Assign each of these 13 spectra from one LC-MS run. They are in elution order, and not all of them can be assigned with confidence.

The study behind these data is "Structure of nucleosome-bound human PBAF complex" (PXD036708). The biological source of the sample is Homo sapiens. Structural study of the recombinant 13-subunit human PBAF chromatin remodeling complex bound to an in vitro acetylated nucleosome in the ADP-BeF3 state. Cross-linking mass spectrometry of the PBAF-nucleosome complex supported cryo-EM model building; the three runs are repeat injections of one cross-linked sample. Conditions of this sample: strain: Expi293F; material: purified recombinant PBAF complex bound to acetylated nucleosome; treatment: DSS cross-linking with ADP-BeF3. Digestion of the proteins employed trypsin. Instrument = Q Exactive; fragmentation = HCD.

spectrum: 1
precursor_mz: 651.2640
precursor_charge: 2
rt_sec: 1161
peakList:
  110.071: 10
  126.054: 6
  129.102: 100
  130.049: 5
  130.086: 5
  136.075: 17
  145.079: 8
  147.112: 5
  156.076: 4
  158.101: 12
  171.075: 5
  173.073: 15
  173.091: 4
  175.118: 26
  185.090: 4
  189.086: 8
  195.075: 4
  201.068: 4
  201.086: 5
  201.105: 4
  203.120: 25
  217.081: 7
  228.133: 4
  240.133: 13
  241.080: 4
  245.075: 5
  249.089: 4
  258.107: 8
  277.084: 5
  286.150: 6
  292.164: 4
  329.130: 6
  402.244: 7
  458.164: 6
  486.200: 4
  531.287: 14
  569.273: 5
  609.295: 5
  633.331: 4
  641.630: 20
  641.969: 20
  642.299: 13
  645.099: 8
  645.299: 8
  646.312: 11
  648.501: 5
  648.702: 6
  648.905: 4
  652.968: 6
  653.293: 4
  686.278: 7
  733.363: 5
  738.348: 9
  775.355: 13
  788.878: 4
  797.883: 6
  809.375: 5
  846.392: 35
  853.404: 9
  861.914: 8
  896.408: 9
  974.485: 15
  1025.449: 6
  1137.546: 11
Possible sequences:
1) M[+15.9949]EESAEYEAAR, probability 90%
Ions assigned:
  136.075 immonium Y
  175.118 y1
  249.089 a2
  277.084 b2
  609.295 y5
  809.375 y7
  896.408 y8
  1025.449 y9
Probably mixed in: MVQEAEKYKAEDEVQR, charge 3, m/z 651.65; its peaks: y3 402.244, y4 531.287, y5 646.312, y6 775.355, y7 846.392, y8 974.485, y9 1137.546

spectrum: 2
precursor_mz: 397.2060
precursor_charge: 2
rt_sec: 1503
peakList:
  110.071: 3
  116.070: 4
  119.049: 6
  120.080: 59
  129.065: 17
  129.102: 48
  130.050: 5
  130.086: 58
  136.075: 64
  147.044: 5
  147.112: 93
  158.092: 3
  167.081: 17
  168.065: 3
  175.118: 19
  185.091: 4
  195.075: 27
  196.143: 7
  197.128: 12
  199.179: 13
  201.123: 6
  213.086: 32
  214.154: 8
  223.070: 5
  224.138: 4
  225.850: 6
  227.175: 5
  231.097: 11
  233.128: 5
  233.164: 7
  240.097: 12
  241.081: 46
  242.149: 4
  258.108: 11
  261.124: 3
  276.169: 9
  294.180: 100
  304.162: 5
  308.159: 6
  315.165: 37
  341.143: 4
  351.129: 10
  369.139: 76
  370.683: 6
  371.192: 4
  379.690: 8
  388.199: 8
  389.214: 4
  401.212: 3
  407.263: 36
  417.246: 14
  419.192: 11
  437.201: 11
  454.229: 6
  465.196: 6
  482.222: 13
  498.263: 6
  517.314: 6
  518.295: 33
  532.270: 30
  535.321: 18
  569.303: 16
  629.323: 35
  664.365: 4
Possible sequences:
1) EEGAIFK, probability 98%
Ions assigned:
  120.080 immonium F
  129.065 int(GA)
  129.102 y1-H2O
  130.086 y1-NH3
  147.112 y1
  231.097 a2
  240.097 int(EGA-H2O)
  241.081 b2-H2O
  242.149 int(GAI)
  258.108 int(EGA)
  276.169 y2-H2O
  294.180 y2
  369.139 b4-H2O
  371.192 int(EGAI)
  388.199 precursor-H2O^2+
  389.214 int(GAIF)
  407.263 y3
  482.222 b5-H2O
  518.295 y5-NH3
  535.321 y5
  664.365 y6

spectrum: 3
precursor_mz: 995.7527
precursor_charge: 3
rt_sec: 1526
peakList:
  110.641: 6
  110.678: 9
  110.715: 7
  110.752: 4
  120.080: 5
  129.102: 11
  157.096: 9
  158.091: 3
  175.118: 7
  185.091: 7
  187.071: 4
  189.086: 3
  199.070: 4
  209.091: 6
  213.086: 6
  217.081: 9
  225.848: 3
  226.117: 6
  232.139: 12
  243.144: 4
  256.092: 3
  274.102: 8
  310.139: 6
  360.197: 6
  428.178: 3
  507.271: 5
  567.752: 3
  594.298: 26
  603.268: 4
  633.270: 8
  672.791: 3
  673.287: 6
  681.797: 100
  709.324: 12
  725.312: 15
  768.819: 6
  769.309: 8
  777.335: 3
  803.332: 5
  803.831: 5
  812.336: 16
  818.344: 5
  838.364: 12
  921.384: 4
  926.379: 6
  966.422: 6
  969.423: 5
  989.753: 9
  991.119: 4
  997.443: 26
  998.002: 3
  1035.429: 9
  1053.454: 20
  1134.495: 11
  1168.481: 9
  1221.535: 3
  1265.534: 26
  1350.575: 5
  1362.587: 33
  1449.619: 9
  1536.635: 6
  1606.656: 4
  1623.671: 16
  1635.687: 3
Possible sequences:
1) NKGTSDSSSGNVSEGESPPDSQEDSFQGR, probability 99%
Ions assigned:
  120.080 immonium F
  157.096 int(SP-CO)
  158.091 y1-NH3
  175.118 y1
  185.091 int(SP)
  187.071 int(EG)
  189.086 int(TS)
  199.070 int(SE-H2O)
  213.086 int(PD)
  217.081 int(SE)
  226.117 b2-NH3
  232.139 y2
  243.144 b2
  256.092 int(SEG-H2O)
  274.102 int(SEG)
  310.139 int(PPD)
  360.197 y3
  428.178 int(PDSQ)
  567.752 b12^2+
  594.298 y5
  603.268 b6
  633.270 y11^2+
  672.791 y12-H2O^2+
  681.797 y12^2+
  709.324 y6
  725.312 y13^2+
  768.819 b16^2+
  777.335 b8
  803.332 b17-H2O^2+
  803.831 b17-H2O^2+ M+1
  812.336 b17^2+
  818.344 y15^2+
  838.364 y7
  921.384 b10
  926.379 y17^2+
  966.422 y8
  989.753 precursor-H2O^3+
  1035.429 b11
  1053.454 y9
  1134.495 b12
  1168.481 y10
  1221.535 b13
  1265.534 y11
  1350.575 b14
  1362.587 y12
  1449.619 y13
  1536.635 b16
  1623.671 b17
  1635.687 y15

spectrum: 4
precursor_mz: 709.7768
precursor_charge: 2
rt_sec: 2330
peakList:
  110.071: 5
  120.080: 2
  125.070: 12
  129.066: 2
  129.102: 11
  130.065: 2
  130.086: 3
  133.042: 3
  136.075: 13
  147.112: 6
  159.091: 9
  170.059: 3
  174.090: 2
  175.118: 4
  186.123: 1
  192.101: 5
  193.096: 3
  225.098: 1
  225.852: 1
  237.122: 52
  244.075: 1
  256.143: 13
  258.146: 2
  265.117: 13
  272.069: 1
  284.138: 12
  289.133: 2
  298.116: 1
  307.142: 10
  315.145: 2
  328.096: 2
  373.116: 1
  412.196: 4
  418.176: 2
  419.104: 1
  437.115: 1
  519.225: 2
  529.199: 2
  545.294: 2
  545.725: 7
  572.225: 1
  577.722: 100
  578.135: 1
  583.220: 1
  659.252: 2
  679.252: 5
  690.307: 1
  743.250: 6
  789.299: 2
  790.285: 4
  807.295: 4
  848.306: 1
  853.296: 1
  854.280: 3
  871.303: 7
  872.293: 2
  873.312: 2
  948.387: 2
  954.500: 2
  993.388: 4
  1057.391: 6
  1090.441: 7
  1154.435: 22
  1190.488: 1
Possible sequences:
1) TYPWQC[+57.0215]M[+15.9949]EC[+57.0215]K, probability 99%
Ions assigned:
  129.102 y1-H2O
  130.086 y1-NH3
  133.042 immonium C(cam)
  136.075 immonium Y
  147.112 y1
  159.091 immonium W
  237.122 a2
  256.143 int(PW-CO)
  265.117 b2
  284.138 int(PW)
  289.133 y2-H2O
  307.142 y2
  315.145 int(WQ)
  412.196 int(PWQ)
  418.176 y3-H2O
  419.104 int(C[+57.0215]M[+15.9949]E-H2O)
  437.115 int(C[+57.0215]M[+15.9949]E)
  529.199 y7^2+
  545.725 y8-CH4SO^2+
  572.225 int(PWQC[+57.0215])
  577.722 y8^2+
  583.220 y4
  659.252 y9^2+
  679.252 y5-CH4SO
  743.250 y5
  848.306 int(PWQC[+57.0215]M[+15.9949]E)
  853.296 y6-H2O
  854.280 y6-NH3
  871.303 y6
  993.388 y7-CH4SO
  1057.391 y7
  1090.441 y8-CH4SO
  1154.435 y8

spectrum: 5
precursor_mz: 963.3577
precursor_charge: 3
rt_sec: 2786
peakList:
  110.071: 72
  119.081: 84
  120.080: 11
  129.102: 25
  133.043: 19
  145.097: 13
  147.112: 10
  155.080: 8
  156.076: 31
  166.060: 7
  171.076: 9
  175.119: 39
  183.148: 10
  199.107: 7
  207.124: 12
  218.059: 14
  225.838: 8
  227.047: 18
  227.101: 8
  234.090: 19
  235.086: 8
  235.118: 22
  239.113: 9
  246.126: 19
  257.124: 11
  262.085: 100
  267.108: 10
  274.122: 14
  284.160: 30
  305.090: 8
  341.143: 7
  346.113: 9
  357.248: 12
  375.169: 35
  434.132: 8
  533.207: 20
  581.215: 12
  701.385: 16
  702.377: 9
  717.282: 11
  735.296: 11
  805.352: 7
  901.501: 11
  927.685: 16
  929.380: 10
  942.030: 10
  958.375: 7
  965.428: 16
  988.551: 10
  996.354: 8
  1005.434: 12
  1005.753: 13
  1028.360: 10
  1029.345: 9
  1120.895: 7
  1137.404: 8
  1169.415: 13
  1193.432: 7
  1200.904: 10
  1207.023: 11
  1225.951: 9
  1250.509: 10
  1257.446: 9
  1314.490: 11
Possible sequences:
1) TC[+57.0215]IIC[+57.0215]GQPHHEEEM[+15.9949]M[+15.9949]FC[+57.0215]DMC[+57.0215]DR, probability 85%
2) anything else, probability 15%
Ions assigned:
  110.071 immonium H
  120.080 immonium F
  133.043 immonium C(cam)
  175.119 y1
  234.090 a2
  262.085 b2
  375.169 b3
  533.207 int(HHEE)
  581.215 y4
  942.030 precursor-CH4SO^3+
  996.354 y15-CH4SO^2+
  1028.360 y15^2+
  1120.895 y17^2+
  1200.904 y18^2+
  1257.446 y19^2+

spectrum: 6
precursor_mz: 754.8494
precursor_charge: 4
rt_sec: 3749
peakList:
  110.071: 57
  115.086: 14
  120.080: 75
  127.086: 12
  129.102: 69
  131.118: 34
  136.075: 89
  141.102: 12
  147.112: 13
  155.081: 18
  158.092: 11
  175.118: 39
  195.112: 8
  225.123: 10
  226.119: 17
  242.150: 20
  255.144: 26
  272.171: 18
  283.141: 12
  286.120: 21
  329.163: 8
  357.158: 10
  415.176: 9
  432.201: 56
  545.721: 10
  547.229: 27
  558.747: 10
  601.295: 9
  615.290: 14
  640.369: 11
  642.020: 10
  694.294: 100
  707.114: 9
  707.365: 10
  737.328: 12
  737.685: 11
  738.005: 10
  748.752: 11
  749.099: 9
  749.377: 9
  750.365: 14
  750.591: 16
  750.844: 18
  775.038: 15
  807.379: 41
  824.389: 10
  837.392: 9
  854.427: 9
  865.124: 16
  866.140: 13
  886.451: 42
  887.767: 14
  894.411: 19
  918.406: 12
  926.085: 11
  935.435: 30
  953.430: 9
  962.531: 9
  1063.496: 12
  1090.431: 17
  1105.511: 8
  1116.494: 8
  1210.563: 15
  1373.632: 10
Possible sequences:
1) LQDSHDKEYINGDKYFQQIFDC[+57.0215]PR, probability 99%
Ions assigned:
  110.071 immonium H
  120.080 immonium F
  136.075 immonium Y
  158.092 y1-NH3
  175.118 y1
  225.123 b2-NH3
  242.150 b2
  255.144 y2-NH3
  272.171 y2
  415.176 y3-NH3
  432.201 y3
  547.229 y4
  558.747 b9^2+
  615.290 b10^2+
  694.294 y5
  750.591 precursor-NH3^4+
  750.844 precursor-NH3^4+ M+1
  775.038 b19^3+
  807.379 y6
  824.389 b7
  837.392 y13^2+
  894.411 y14^2+
  918.406 y7-NH3
  935.435 y7
  953.430 b8
  1063.496 y8
  1105.511 b18^2+
  1116.494 b9
  1210.563 y9
  1373.632 y10

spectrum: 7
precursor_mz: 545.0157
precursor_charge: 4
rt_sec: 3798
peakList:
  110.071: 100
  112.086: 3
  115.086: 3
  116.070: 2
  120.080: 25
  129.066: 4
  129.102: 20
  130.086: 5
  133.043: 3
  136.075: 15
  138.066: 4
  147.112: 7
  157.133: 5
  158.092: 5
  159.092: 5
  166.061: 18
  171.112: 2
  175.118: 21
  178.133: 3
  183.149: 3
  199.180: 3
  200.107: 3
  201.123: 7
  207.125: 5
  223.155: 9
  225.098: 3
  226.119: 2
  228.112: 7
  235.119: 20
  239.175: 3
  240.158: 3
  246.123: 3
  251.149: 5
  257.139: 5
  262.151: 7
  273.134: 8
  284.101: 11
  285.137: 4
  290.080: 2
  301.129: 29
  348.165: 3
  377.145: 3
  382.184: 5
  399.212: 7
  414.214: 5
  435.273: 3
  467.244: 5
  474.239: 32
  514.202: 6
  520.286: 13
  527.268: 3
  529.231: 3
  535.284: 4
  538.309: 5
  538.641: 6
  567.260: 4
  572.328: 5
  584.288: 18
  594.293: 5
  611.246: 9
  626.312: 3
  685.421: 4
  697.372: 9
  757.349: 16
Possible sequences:
1) YHIDLDPHFNDILGQHSR, probability 99%
Ions assigned:
  110.071 immonium H
  112.086 immonium R-NH3
  120.080 immonium F
  136.075 immonium Y
  158.092 y1-NH3
  171.112 int(LG)
  175.118 y1
  200.107 y3^2+
  207.125 int(PH-CO)
  223.155 int(HI-CO)
  225.098 int(HS)
  235.119 int(PH)
  251.149 int(HI)
  262.151 y2
  273.134 a2
  301.129 b2
  377.145 int(FND)
  382.184 y3-NH3
  399.212 y3
  414.214 b3
  474.239 y12^3+
  514.202 int(HFND)
  527.268 y4
  567.260 y5-NH3
  584.288 y5
  626.312 y16^3+
  697.372 y6
  757.349 b6

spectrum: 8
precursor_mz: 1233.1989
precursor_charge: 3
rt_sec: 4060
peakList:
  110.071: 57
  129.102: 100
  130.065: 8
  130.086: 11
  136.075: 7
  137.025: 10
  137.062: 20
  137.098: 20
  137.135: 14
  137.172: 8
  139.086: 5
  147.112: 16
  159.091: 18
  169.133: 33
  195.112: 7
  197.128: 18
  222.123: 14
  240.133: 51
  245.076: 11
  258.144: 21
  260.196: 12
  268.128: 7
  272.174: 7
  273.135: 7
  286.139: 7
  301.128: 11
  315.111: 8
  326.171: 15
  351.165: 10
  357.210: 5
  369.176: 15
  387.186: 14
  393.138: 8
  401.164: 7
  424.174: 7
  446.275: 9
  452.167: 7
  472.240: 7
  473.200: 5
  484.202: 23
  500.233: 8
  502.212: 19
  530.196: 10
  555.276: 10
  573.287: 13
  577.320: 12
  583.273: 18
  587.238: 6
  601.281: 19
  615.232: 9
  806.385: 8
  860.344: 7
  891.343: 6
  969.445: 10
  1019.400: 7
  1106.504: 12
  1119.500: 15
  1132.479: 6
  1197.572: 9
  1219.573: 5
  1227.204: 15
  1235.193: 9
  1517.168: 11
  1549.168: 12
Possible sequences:
1) EKEDVPVEM[+15.9949]SNGEPGC[+57.0215]HYFEQLHYNDMWLK, probability 90%
Ions assigned:
  110.071 immonium H
  129.102 y1-H2O
  130.086 y1-NH3
  136.075 immonium Y
  147.112 y1
  159.091 immonium W
  169.133 int(VP-CO)
  197.128 int(VP)
  240.133 b2-H2O
  245.076 int(ED)
  258.144 b2
  260.196 y2
  273.135 int(HY-CO)
  301.128 int(HY)
  315.111 int(PGC[+57.0215])
  326.171 int(PVE)
  369.176 b3-H2O
  387.186 b3
  393.138 int(YND)
  446.275 y3
  452.167 int(PGC[+57.0215]H)
  472.240 int(KEDV)
  484.202 b4-H2O
  502.212 b4
  530.196 int(HYND)
  573.287 a5
  577.320 y4
  583.273 b5-H2O
  601.281 b5
  615.232 int(PGC[+57.0215]HY)
  806.385 y6
  969.445 y7
  1106.504 y8
  1119.500 y17^2+
  1227.204 precursor-H2O^3+
  1517.168 y25-CH4SO^2+
  1549.168 y25^2+

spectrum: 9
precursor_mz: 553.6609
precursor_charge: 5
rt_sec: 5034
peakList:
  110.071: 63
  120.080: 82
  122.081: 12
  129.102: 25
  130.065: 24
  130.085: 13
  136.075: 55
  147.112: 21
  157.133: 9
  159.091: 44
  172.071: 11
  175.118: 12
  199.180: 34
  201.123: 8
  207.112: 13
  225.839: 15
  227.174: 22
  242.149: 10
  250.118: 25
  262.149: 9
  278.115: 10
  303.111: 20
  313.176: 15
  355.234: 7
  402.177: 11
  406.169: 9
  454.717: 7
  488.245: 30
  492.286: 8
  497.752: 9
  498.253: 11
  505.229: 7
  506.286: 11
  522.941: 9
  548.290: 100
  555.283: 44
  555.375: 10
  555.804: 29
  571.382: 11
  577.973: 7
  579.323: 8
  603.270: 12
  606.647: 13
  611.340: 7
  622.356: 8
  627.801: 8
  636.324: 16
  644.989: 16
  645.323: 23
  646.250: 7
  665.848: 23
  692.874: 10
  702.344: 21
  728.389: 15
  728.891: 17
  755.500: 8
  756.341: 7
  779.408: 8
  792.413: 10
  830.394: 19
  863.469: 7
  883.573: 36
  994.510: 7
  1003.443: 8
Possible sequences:
1) NGMVEDWDSFQAILDHTYKMHVK, probability 99%
Ions assigned:
  110.071 immonium H
  120.080 immonium F
  129.102 y1-H2O
  130.085 y1-NH3
  136.075 immonium Y
  147.112 y1
  159.091 immonium W
  172.071 b2
  303.111 b3
  313.176 y5-NH3^2+
  402.177 b4
  606.647 y15^3+
  636.324 y10^2+
  644.989 y16^3+
  645.323 y16^3+ M+1
  646.250 b6
  692.874 y11^2+
  728.389 y12^2+
  728.891 y12^2+ M+1
  792.413 y13^2+

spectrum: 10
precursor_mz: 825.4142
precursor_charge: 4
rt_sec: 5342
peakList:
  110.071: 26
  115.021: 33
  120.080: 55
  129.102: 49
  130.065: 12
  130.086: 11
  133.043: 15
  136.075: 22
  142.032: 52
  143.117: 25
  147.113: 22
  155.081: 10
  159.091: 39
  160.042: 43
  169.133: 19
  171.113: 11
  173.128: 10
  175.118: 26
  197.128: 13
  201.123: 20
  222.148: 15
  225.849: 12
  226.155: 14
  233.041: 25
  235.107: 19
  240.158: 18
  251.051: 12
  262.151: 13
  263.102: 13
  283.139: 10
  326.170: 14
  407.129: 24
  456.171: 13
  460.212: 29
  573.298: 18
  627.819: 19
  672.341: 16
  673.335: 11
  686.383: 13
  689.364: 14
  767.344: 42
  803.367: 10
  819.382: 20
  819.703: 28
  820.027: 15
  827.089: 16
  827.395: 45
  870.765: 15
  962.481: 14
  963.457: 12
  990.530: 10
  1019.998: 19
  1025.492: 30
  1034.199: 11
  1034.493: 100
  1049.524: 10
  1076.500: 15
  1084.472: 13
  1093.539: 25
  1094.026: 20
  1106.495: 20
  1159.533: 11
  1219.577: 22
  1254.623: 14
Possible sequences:
1) AVTNFGVPVEVFDSEEAEIFQKKLDETTR, probability 60%
2) anything else, probability 40%
Ions assigned:
  120.080 immonium F
  143.117 a2
  171.113 b2
  175.118 y1
  672.341 b7-NH3
  689.364 b7
  870.765 y22^3+
  962.481 y16^2+
  1019.998 y17^2+
  1093.539 y18^2+

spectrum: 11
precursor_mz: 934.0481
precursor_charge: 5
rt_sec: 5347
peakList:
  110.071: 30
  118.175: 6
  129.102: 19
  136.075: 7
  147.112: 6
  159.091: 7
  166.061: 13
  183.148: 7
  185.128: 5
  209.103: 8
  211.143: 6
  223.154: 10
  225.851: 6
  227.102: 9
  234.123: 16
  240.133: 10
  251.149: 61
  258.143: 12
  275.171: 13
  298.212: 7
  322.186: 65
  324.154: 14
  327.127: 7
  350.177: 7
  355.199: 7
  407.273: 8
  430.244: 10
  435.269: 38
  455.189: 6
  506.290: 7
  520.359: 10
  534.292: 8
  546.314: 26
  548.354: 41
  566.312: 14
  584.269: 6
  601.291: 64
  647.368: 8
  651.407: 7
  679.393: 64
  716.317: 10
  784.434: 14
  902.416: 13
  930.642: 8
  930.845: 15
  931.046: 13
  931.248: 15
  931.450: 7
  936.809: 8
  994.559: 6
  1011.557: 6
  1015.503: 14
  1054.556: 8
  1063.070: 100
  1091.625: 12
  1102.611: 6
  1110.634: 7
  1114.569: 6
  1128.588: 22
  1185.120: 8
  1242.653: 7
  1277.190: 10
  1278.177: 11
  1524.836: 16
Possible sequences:
1) EKQVLVHWGFYPDSYDTWVHSNDVDAEIEDPPIPEKPWK, probability 60%
2) anything else, probability 40%
Ions assigned:
  110.071 immonium H
  129.102 y1-H2O
  136.075 immonium Y
  147.112 y1
  159.091 immonium W
  240.133 b2-H2O
  258.143 b2
  430.244 y3
  546.314 y9^2+
  784.434 y6
  930.642 precursor-NH3^5+
  930.845 precursor-NH3^5+ M+1
  931.046 precursor-NH3^5+ M+2
  931.248 precursor-NH3^5+ M+3
  994.559 y8
  1091.625 y9

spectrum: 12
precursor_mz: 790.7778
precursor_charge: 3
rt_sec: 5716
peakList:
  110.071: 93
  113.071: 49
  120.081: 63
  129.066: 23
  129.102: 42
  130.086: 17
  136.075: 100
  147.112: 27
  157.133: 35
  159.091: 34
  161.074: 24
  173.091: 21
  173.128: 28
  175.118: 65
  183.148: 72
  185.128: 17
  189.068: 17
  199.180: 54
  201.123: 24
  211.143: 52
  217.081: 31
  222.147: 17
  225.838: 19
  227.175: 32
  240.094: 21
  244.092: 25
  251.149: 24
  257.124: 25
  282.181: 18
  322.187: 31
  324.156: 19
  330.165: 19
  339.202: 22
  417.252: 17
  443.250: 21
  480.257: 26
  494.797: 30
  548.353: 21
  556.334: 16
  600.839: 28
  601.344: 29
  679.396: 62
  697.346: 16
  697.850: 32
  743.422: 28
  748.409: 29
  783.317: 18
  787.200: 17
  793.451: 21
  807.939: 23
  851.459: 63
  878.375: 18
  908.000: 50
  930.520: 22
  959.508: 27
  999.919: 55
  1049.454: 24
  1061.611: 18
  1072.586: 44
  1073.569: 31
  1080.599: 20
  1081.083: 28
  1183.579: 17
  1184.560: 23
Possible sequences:
1) LISEILSESVVPDVRSVVTTAR, probability 90%
Ions assigned:
  175.118 y1
  199.180 a2
  227.175 b2
  330.165 int(ISE)
  443.250 b4
  494.797 y9^2+
  556.334 b5
  600.839 y11^2+
  601.344 y11^2+ M+1
  743.422 y14^2+
  807.939 y15^2+
  851.459 y16^2+
  908.000 y17^2+
  1072.586 y20^2+

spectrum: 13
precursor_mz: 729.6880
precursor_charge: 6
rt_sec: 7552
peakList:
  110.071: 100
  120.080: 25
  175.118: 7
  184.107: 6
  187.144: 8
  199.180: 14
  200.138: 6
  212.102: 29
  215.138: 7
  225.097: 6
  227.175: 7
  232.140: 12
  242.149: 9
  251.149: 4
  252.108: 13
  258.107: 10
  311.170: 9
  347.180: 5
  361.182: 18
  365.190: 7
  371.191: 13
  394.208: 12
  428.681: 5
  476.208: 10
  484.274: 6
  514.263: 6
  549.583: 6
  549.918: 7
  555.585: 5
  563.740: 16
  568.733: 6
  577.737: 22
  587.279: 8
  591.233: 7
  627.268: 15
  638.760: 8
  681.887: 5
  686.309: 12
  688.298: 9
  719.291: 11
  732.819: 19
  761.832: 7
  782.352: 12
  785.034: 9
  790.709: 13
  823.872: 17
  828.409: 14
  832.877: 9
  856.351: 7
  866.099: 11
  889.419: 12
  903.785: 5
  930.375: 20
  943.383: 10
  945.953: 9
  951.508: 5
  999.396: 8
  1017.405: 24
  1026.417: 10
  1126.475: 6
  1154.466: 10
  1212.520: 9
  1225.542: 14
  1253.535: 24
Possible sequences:
1) RDLEGDEDSHVPNVTLLIQELIHNLFVSVM[+15.9949]SHQDDEGR, probability 99%
Ions assigned:
  110.071 immonium H
  120.080 immonium F
  175.118 y1
  184.107 b3-H2O^2+
  187.144 int(TL-CO)
  199.180 int(LL-CO)
  212.102 int(PN)
  215.138 int(TL)
  225.097 int(SH)
  227.175 int(LL)
  232.140 y2
  242.149 int(IQ)
  251.149 int(IH)
  252.108 int(HN)
  258.107 int(QE)
  311.170 int(VPN)
  361.182 y3
  365.190 int(IHN)
  371.191 int(IQE)
  428.681 y7^2+
  476.208 y4
  484.274 int(LIQE)
  514.263 b4
  555.585 b15^3+
  568.733 b10-H2O^2+
  577.737 b10^2+
  591.233 y5
  627.268 b11^2+
  638.760 y11^2+
  686.309 b6
  688.298 y12^2+
  719.291 y6
  732.819 b13^2+
  761.832 y13^2+
  782.352 b14^2+
  790.709 y20^3+
  823.872 b15-H2O^2+
  828.409 y21^3+
  832.877 b15^2+
  856.351 y7
  866.099 y22^3+
  889.419 b16^2+
  903.785 y23^3+
  930.375 b8
  943.383 y8
  945.953 b17^2+
  999.396 b9-H2O
  1017.405 b9
  1026.417 y9-CH4SO
  1126.475 a10
  1154.466 b10
  1212.520 y11-CH4SO
  1225.542 a11
  1253.535 b11